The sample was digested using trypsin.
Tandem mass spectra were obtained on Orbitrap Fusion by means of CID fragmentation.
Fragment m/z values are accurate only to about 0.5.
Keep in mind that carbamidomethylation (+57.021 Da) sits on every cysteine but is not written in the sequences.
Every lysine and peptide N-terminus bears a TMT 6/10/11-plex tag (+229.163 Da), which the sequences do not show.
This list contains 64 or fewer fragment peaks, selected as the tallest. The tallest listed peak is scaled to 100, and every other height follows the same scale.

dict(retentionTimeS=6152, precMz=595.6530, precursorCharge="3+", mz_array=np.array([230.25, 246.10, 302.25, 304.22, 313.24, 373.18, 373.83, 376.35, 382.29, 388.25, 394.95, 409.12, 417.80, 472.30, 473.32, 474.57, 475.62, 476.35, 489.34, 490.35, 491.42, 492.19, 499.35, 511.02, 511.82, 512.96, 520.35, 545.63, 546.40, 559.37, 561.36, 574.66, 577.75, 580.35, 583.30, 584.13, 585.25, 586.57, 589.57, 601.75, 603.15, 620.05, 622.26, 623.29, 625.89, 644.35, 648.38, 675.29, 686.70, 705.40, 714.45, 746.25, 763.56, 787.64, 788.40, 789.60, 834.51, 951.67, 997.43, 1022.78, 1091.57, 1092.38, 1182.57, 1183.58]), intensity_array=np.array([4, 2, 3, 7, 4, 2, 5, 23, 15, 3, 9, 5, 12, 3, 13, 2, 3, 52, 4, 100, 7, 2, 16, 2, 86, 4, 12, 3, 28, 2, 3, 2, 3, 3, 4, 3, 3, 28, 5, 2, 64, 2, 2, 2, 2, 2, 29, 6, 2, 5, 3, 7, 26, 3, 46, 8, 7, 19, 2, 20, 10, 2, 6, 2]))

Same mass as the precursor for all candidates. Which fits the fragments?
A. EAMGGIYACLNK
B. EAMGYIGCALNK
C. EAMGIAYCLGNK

Choose A, EAMGGIYACLNK. The b and y ions that match come to 18 for A, 11 for B and 6 for C.

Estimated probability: 99%
Fragment assignments:
- y3++, 302.25
- y1, 376.35
- y4++, 382.29
- b6++, 394.95
- y5++, 417.80
- y2-H2O, 472.30
- y2-NH3, 473.32
- b7++, 476.35
- y2, 490.35
- y2 isotope, 491.42
- y6++, 499.35
- b8++, 511.82
- b3, 561.36
- b10++, 648.38
- b5, 675.29
- y4, 763.56
- b6, 788.40
- b6 isotope, 789.60
- y5, 834.51
- b7, 951.67
- b9, 1182.57
- b9 isotope, 1183.58